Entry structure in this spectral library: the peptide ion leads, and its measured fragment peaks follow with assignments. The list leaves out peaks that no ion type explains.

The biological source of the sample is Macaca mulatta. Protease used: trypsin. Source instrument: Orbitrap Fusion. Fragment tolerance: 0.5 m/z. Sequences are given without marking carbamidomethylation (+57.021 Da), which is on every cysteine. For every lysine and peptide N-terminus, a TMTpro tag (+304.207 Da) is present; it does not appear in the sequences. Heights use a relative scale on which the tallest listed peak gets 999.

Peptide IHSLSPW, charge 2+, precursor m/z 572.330
302.12: 403 (y2)
389.17: 147 (y3)
412.75: 102 (b5-18^2)
418.26: 31 (b1)
555.38: 95 (b2)
563.31: 373 (parent-18^2)
589.31: 35 (y5)
642.39: 47 (b3)
726.33: 23 (y6)
727.43: 27 (a4)
737.44: 47 (b4-18)
755.46: 289 (b4)
756.41: 57 (b4 13C)
824.51: 213 (b5-18)
825.46: 36 (b5-18 13C)
842.52: 999 (b5)
843.56: 232 (b5 13C)
Assignment confidence: 99%